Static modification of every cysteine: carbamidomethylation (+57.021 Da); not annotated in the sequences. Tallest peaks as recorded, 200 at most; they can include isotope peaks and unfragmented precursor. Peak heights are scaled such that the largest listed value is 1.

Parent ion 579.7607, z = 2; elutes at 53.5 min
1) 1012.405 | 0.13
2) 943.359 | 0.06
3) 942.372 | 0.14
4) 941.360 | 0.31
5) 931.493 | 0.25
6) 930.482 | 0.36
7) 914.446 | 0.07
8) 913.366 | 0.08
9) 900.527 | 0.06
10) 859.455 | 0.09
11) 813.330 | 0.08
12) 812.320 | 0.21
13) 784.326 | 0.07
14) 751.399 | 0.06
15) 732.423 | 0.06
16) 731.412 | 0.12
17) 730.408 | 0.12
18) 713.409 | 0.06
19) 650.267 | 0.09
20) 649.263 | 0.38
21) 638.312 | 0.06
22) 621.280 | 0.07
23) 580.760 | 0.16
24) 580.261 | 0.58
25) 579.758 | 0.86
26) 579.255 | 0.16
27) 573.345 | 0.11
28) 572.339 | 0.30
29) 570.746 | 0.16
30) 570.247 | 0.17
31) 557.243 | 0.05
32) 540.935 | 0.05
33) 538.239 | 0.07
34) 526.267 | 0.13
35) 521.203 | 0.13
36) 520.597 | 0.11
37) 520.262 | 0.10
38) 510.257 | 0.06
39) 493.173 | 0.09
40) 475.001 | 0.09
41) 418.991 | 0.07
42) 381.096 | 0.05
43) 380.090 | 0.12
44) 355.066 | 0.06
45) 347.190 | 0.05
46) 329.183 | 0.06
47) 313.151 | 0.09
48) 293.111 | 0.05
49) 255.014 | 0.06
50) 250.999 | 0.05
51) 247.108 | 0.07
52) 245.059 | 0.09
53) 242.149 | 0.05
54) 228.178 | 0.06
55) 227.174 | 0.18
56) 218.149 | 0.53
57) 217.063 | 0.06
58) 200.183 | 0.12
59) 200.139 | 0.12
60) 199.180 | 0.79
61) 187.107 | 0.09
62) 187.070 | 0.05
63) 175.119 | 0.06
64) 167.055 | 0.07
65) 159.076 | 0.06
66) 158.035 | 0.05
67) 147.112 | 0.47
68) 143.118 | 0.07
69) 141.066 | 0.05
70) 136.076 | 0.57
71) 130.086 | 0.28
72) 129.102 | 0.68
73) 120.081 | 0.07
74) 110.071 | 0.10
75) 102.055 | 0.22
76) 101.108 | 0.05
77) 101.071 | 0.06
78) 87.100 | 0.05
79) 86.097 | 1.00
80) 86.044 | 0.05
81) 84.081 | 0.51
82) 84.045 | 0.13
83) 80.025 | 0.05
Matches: {"M(ox)D(-h2o)YIQYEAK": "90%"}
Modifications: oxidation on M1 and dehydration on D2
Calculated mass: 1157.5063 Da
Matched intensity: 60%
From protein: Enoyl-CoA hydratase (BATR1942_02560, A0ABM5LUZ2)
Protein's organism: Bacillus atrophaeus
Neutral mass: 1157.507 Da
Stretches of unproven order: M1-D2
Identified fragments: 147.112 [y1 +K]; 218.149 [y2 +A]; 347.190 [y3 +E]; 510.257 [y4 +Y]; 638.312 [y5 +Q]; 751.399 [y6 +I]; 914.446 [y7 +Y]; 245.059 [b2 +M(ox)D(-h2o)]; 521.203 [b4 +YI]; 649.263 [b5 +Q]; 812.320 [b6 +Y]; 941.360 [b7 +E]; 1012.405 [b8 +A]; 129.102 [y1-H2O]; 130.086 [y1-NH3]; 200.139 [y2-H2O]; 329.183 [y3-H2O]; 621.280 [y5-NH3]; 217.063 [a2]; 784.326 [a6]; 579.758 [parent++]; 242.149 [int IQ]; 293.111 [int YE]; 84.045 [imm. E-H2O]; 84.081 [imm. K-NH3]; 86.097 [imm. L/I]; 101.071 [imm. Q]; 101.108 [imm. K]; 102.055 [imm. E]; 136.076 [imm. Y]; 87.100 [imm. L/I iso1]; 580.261 [parent++ iso1]; 580.760 [parent++ iso2]; 650.267 [b5 iso1]; 813.330 [b6 iso1]

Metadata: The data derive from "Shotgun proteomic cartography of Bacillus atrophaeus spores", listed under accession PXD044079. The sample comes from Bacillus atrophaeus ATCC 9372. Sample details: strain: ATCC 9372; material: spores; extract: SDS-PAGE single band, trypsin digest. The protease used was trypsin. Acquisition instrument: Q Exactive HF.